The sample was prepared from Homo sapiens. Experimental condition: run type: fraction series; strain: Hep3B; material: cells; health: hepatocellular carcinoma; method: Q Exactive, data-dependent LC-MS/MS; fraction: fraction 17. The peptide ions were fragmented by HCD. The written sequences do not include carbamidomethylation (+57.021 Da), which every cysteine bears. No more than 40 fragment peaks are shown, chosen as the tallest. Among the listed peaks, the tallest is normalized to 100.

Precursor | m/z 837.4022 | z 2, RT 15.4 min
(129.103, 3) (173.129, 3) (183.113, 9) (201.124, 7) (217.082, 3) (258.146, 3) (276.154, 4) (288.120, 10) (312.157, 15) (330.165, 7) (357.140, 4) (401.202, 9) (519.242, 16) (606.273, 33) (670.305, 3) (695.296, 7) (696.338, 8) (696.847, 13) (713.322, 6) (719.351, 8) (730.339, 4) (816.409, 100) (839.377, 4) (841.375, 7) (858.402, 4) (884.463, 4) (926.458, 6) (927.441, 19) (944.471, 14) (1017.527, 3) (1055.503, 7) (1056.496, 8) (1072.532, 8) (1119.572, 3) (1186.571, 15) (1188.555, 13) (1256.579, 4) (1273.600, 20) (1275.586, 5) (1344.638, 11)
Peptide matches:
  LSEASNQQPLSGGEEK (99%)
Elemental formula: C68H112N20O29; Mass error: -0.3 ppm; Share of listed intensity explained: 83%; Organism: Homo sapiens; Precursor neutral mass: 1672.790 Da; Order not fixed by the main ion series: L1-S2, G12-E14, E15-K16
Annotated peaks: {"816.409": "y8", "606.273": "y6", "1273.600": "y12", "927.441": "y9-NH3", "519.242": "y5", "312.157": "b3-H2O", "1186.571": "y11", "944.471": "y9", "1344.638": "y13", "288.120": "SEA internal", "183.113": "b2-H2O", "401.202": "b4", "719.351": "y7", "1072.532": "y10", "330.165": "b3", "1055.503": "y10-NH3", "841.375": "b8-NH3", "201.124": "b2", "926.458": "y9-H2O", "713.322": "b7-NH3", "276.154": "y2", "730.339": "b7", "858.402": "b8", "1256.579": "y12-NH3", "129.103": "y1-H2O", "217.082": "SE internal", "258.146": "y2-H2O", "173.129": "a2"}